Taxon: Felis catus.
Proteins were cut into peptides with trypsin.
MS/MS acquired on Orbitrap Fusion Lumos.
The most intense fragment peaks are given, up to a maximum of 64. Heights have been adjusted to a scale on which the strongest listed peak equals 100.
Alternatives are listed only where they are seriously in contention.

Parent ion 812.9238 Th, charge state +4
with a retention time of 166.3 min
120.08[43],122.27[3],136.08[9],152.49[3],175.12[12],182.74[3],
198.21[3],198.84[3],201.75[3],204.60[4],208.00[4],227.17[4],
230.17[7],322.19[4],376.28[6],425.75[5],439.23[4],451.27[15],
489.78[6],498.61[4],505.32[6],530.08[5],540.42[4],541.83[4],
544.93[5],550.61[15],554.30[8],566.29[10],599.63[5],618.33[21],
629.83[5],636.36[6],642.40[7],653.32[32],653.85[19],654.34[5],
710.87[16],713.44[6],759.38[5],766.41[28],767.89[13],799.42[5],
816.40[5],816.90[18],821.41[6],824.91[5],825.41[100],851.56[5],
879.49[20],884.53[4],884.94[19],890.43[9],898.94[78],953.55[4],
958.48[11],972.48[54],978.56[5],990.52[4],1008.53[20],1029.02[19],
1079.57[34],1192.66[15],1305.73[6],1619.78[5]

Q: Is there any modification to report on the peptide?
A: Yes, as follows: a TMT 6/10/11-plex tag on the N-terminus.

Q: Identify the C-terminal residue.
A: R, arginine.

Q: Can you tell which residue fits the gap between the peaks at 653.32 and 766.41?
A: Difference 113.09, in line with leucine or isoleucine (L/I) (residue mass 113.08).

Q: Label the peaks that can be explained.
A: 175.12 y1 +R, 451.27 y3 +YI, 566.29 y4 +D, 653.32 y5 +S, 766.41 y6 +L, 879.49 y7 +L, 1008.53 y8 +E, 1079.57 y9 +A, 1192.66 y10 +L, 713.44 b4, 425.75 b5²⁺ +H, 978.56 b6 +Q, 489.78 b6²⁺, 554.30 b7²⁺ +E, 618.33 b8²⁺ +Q, 653.85 b9²⁺ +A, 710.87 b10²⁺ +N, 767.89 b11²⁺ +N, 825.41 b12²⁺ +D, 898.94 b13²⁺ +F, 972.48 b14²⁺ +F, 1029.02 b15²⁺ +L, 990.52 y8-H2O, 759.38 b11-NH3²⁺, 816.40 b12-H2O²⁺, 816.90 b12-NH3²⁺, 890.43 b13-NH3²⁺, 227.17 int LL, 120.08 F immonium, 136.08 Y immonium, 230.17 whole tag

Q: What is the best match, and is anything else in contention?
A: [TMT6plex]-IEQLHQEQANNDFFLLAELLSDYIR
Conf.: almost certain

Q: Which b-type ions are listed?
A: b4, b5, b6, b7, b8, b9, b10, b11, b12, b13, b14 and b15.